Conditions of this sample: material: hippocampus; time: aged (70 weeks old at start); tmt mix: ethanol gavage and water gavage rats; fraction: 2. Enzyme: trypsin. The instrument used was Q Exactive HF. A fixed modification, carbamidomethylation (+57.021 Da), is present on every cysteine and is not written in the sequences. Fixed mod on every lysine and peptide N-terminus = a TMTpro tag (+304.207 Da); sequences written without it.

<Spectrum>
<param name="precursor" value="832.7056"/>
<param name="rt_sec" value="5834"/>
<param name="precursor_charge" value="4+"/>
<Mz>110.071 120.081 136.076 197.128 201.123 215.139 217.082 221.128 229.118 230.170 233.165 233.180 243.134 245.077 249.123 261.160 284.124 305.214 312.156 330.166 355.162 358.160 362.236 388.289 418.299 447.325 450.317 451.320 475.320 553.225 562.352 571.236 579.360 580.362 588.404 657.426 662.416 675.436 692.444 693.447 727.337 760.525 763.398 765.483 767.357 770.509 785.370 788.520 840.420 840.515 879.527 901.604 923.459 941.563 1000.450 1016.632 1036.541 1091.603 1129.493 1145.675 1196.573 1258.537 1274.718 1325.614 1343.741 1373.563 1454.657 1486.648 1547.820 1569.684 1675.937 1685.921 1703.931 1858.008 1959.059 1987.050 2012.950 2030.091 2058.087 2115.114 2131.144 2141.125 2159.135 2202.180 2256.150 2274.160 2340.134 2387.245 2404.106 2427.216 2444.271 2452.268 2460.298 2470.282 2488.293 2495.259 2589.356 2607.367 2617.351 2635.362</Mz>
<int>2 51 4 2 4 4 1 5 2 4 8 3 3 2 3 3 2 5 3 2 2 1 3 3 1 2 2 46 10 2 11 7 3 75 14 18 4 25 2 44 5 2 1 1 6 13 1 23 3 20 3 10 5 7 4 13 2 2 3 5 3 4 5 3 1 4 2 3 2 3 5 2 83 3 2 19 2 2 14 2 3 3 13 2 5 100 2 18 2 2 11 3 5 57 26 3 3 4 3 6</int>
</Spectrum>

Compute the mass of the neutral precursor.
3326.793 Da, calculated as (m/z − 1.00728) × 4.

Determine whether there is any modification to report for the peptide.
No modification to report.

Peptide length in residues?
Its length is 24 residues.

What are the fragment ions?
451.320 y1 | 580.362 y2 | 693.447 y3 | 840.515 y4 | 941.563 y5 | 2427.216 y18 | 362.236 b1 | 475.320 b2 | 588.404 b3 | 675.436 b4 | 788.520 b5 | 901.604 b6 | 1016.632 b7 | 1145.675 b8 | 1274.718 b9 | 1547.820 b11 | 1703.931 b12 | 1858.008 b14 | 1987.050 b15 | 2058.087 b16 | 2159.135 b17 | 2274.160 b18 | 2387.245 b19 | 2488.293 b20 | 2635.362 b21 | 562.352 y2-H2O | 657.426 b4-H2O | 770.509 b5-H2O | 1685.921 b12-H2O | 2141.125 b17-H2O | 2256.150 b18-H2O | 2470.282 b20-H2O | 2617.351 b21-H2O | 447.325 a2 | 760.525 a5 | 1675.937 a12 | 1959.059 a15 | 2030.091 a16 | 2131.144 a17 | 2460.298 a20 | 2607.367 a21 | 197.128 internal-LT-H2O | 201.123 internal-IS | 215.139 internal-LT | 217.082 internal-TD | 221.128 internal-TF-CO | 229.118 internal-LD | 233.165 internal-FL-CO | 243.134 internal-LE | 245.077 internal-DE | 249.123 internal-TF | 261.160 internal-FL | 284.124 internal-PGE | 312.156 internal-TDL-H2O | 330.166 internal-TDL | 355.162 internal-PGEA | 358.160 internal-LDE | 571.236 internal-PGEATD | 120.081 immonium F | 305.214 cleaved tag

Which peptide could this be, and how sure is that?
* GIISILDEECLRPGEATDLTFLEK - very strong

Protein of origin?
Unconventional myosin-Ic (Myo1c, Q63355), residues 470 to 493.

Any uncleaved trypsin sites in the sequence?
No missed cleavages.

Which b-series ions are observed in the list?
b1, b2, b3, b4, b5, b6, b7, b8, b9, b11, b12, b14, b15, b16, b17, b18, b19, b20 and b21.